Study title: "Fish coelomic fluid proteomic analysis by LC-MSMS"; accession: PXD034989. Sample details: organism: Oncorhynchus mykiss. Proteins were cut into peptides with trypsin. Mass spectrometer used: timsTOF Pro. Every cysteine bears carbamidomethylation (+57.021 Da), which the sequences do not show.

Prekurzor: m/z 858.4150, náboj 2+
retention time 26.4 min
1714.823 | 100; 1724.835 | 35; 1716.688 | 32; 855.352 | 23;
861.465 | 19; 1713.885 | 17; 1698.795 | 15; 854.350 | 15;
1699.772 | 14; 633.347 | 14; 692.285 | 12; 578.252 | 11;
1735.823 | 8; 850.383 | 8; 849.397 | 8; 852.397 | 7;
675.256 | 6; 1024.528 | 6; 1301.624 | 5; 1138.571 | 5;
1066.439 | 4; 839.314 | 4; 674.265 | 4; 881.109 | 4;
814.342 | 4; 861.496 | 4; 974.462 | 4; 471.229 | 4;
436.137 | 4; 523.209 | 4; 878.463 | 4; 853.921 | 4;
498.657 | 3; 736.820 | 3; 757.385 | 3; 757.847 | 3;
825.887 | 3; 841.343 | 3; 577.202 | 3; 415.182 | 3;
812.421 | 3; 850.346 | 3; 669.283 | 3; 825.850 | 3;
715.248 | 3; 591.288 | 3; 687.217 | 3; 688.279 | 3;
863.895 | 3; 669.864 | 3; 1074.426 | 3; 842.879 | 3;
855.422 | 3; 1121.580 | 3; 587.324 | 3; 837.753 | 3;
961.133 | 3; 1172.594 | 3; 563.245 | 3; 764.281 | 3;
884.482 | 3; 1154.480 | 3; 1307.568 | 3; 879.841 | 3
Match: GEEVYNYDIATQSVK
Reliability: high, 90%
Modifications: none | Formula: C75H114N18O28 | Monoisotopic mass: 1714.8050 Da | Cleavages seen: 6 of 14 | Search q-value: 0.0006 | Observed mass: 1714.815 Da | Order taken from the database: G1-V4, D8-I9, T11-K15
Ions assigned:
mz,ion
415.182,b4
578.252,b5
633.347,y6
674.265,b6-H2O
675.256,b6-NH3
692.285,b6
849.397,p-H2O++
855.352,b7
861.465,y8
1024.528,y9
1066.439,b9-NH3
1138.571,y10
1154.480,b10
1301.624,y11